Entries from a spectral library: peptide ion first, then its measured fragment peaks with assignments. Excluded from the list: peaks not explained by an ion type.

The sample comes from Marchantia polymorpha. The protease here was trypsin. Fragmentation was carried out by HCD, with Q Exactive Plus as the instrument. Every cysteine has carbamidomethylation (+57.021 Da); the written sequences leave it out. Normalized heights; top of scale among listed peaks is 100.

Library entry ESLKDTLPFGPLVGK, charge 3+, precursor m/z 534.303
102.055  12.6 "a1"
120.081  32.7 "immonium F"
129.102  45.9 "y1-H2O"
130.086  9.2 "y1-NH3"
147.112  18.0 "y1"
199.070  9.8 "b2-H2O"
201.123  10.7 "int SL"
204.133  28.1 "y2"
217.133  47.6 "int PF-CO"
245.129  19.6 "int PF"
268.165  17.8 "int GPL"
302.148  14.2 "int PFG"
303.201  20.8 "y3"
312.153  11.0 "b3-H2O"
367.233  12.4 "int GPLV"
407.743  100.0 "y8++"
458.258  16.6 "b4"
512.284  18.5 "int PFGPL"
513.341  22.8 "y5"
555.274  18.1 "b5-H2O"
570.359  87.9 "y6"
611.352  23.8 "int PFGPLV"
656.323  34.4 "b6-H2O"
674.332  36.4 "b6"
717.426  66.1 "y7"
769.403  24.9 "b7-H2O"
787.416  27.7 "b7"
814.478  81.7 "y8"
P(correct): 99%

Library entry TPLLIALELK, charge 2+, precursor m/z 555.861
129.102  22.8 "y1-H2O"
130.086  9.9 "y1-NH3"
147.112  31.3 "y1"
171.112  59.4 "a2"
183.149  47.3 "int PL-CO"
185.128  7.3 "int IA"
199.107  46.0 "b2"
199.180  19.8 "int LL-CO"
211.144  38.5 "int PL"
227.175  12.3 "int LL"
243.134  5.7 "int LE"
260.196  35.5 "y2"
294.179  12.5 "b3-H2O"
298.212  11.9 "int LIA"
312.191  58.2 "b3"
314.169  11.3 "int ALE"
324.226  20.2 "int PLL"
356.216  7.3 "int LEL"
371.228  8.3 "y3-H2O"
389.238  10.8 "y3"
397.279  8.5 "a4"
411.292  8.6 "int LLIA"
425.275  25.0 "b4"
427.253  17.3 "int IALE"
502.321  14.1 "y4"
505.334  56.5 "y9++"
538.356  5.7 "b5"
573.359  55.9 "y5"
609.393  6.5 "b6"
686.442  86.5 "y6"
799.525  100.0 "y7"
912.607  70.9 "y8"
1009.654  8.4 "y9"
P(correct): 99%

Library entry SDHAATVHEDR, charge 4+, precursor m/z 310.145
110.072  100.0 "immonium H"
112.087  4.9 "immonium R-NH3"
115.087  8.1 "int AA-CO"
143.081  5.8 "int AA"
158.093  5.2 "y1-NH3"
175.119  30.0 "y1"
225.098  18.8 "int DH-CO"
244.130  5.3 "int AAT"
253.093  39.9 "int DH"
278.627  74.6 "y4++"
290.146  23.0 "y2"
322.114  6.7 "b3-H2O"
324.130  10.1 "int DHA"
328.161  12.1 "y5++"
340.126  5.5 "b3"
345.837  21.6 "y9+++"
369.681  7.3 "y6-H2O++"
378.685  15.1 "y6++"
384.180  23.1 "y10+++"
395.167  5.0 "int DHAA"
414.203  14.9 "y7++"
419.188  47.0 "y3"
440.718  5.0 "y8-H2O++"
449.722  15.6 "y8++"
556.247  47.5 "y4"
655.314  7.3 "y5"
756.365  6.9 "y6"
P(correct): 99%

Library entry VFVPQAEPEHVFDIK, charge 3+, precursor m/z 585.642
101.071  4.8 "immonium Q"
120.081  36.6 "immonium F"
129.102  15.8 "y1-H2O"
130.086  6.1 "y1-NH3"
147.112  16.5 "y1"
169.133  4.2 "int VP-CO"
197.128  4.4 "int VP"
198.123  10.0 "int PQ-CO"
219.148  82.5 "a2"
226.118  35.5 "int PQ"
247.143  100.0 "b2"
260.196  42.0 "y2"
297.155  15.1 "int PQA"
346.211  5.5 "b3"
426.196  17.7 "int PQAE"
470.572  12.6 "y12+++"
492.759  4.6 "y8++"
522.290  7.7 "y4"
621.358  4.4 "y5"
648.317  8.5 "y11-NH3++"
656.826  4.6 "y11++"
705.354  41.8 "y12++"
725.322  9.4 "int PEHVFD"
754.886  4.7 "y13++"
758.415  4.6 "y6"
984.511  29.3 "y8"
1113.553  5.3 "y9"
1184.591  19.4 "y10"
P(correct): 99%

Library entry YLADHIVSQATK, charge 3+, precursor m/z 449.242
101.071  2.4 "immonium Q"
110.071  11.6 "immonium H"
129.102  10.9 "y1-H2O"
130.086  6.3 "y1-NH3"
136.075  100.0 "immonium Y"
147.112  9.2 "y1"
230.149  2.6 "y2-H2O"
248.160  7.8 "y2"
249.159  30.6 "a2"
253.093  2.6 "int DH"
277.154  3.9 "b2"
319.196  4.6 "y3"
324.129  13.7 "int ADH"
437.211  7.8 "int LADH"
442.252  15.9 "y8++"
499.764  5.7 "y9++"
526.277  6.4 "y10-H2O++"
534.287  11.9 "y5"
535.285  22.9 "y10++"
583.319  3.1 "y11-NH3++"
591.826  17.2 "y11++"
600.276  2.7 "b5"
633.354  21.1 "y6"
746.440  11.6 "y7"
P(correct): 99%